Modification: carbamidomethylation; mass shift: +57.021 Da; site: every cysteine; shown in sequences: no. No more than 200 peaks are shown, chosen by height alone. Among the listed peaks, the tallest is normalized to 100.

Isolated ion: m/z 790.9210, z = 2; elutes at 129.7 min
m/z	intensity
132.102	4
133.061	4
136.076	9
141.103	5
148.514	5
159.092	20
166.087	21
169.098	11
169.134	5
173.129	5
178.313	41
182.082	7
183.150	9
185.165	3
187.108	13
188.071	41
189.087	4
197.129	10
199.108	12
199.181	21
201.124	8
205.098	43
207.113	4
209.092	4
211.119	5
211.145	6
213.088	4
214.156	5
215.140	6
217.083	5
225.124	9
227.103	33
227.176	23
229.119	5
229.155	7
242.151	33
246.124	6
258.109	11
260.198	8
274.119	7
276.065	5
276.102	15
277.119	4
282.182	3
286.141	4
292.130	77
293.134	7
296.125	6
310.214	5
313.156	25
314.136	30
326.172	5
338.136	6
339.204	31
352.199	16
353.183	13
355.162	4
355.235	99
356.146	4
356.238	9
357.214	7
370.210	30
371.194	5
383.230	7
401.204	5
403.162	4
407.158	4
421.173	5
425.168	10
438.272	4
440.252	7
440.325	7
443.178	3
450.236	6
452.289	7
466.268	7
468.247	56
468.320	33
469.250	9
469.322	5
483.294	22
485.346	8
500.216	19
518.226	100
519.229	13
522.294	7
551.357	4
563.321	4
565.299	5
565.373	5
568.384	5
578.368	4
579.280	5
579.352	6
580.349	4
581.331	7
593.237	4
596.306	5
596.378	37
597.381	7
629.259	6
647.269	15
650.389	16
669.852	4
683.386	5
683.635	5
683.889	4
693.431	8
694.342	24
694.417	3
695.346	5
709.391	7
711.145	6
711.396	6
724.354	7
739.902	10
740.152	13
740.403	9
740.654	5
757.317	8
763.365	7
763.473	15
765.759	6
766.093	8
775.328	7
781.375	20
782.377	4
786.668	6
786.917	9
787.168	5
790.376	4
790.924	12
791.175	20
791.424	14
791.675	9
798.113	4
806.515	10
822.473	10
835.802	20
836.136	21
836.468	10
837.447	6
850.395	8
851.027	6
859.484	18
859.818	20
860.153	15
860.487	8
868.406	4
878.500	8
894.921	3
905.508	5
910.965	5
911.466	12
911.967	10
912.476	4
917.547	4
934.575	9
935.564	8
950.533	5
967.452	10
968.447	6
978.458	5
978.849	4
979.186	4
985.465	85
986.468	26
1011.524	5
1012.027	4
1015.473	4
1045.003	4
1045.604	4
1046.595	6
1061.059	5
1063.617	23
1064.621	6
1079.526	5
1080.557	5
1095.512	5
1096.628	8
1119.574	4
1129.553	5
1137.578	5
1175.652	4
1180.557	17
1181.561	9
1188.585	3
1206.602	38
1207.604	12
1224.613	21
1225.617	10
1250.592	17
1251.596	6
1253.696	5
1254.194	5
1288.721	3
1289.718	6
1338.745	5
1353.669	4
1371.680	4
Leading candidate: IIQLQPLQEPESW (near certain)
Elemental formula: C73H113N17O22 | Backbone bonds with an ion: 11 of 12 | Observed mass: 1579.827 Da | Termini: one end was not made by the enzyme | Order not shown by the fragments: none
Identified fragments: immonium W = 159.09; a2 = 199.18; y1 = 205.10; b2 = 227.18; y2-H2O = 274.12; y2 = 292.13; y2 isotope = 293.13; PES-H2O internal = 296.13; PES internal = 314.14; EPE-H2O internal = 338.14; LQP internal = 339.20; LQE-H2O internal = 353.18; QEP internal = 355.16; b3 = 355.24; EPE internal = 356.15; b3 isotope = 356.24; QLQ internal = 370.21; LQE internal = 371.19; y3-H2O = 403.16; y3 = 421.17; a4 = 440.33; EPES internal = 443.18; LQPL internal = 452.29; PLQE internal = 468.25; b4 = 468.32; PLQE internal isotope = 469.25; b4 isotope = 469.32; IQLQ internal = 483.29; y4-H2O = 500.22; y4 = 518.23; y4 isotope = 519.23; PLQEP internal = 565.30; a5 = 568.38; b5-H2O = 578.37; b5-NH3 = 579.35; b5 = 596.38; b5 isotope = 597.38; y5-H2O = 629.26; y5 = 647.27; b6 = 693.43; PLQEPE internal = 694.34; PLQEPE internal isotope = 695.35; y6-H2O = 757.32; y6 = 775.33; precursor²⁺ = 790.92; precursor²⁺ isotope = 791.42; b7 = 806.52; b8-NH3 = 917.55; b8 = 934.58; y8-H2O = 967.45; y8-H2O isotope = 968.45; y8 = 985.47; y8 isotope = 986.47; b9-H2O = 1045.60; b9-NH3 = 1046.60; b9 = 1063.62; b9 isotope = 1064.62; y9-H2O = 1095.51; b11 = 1289.72

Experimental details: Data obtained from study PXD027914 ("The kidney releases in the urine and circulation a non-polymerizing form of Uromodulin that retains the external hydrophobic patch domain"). The sample derives from Homo sapiens. Sample details: method: Orbitrap Fusion Lumos, chymotrypsin digest, EThcD. Proteins were digested with chymotrypsin. The technique used to fragment the peptides was HCD.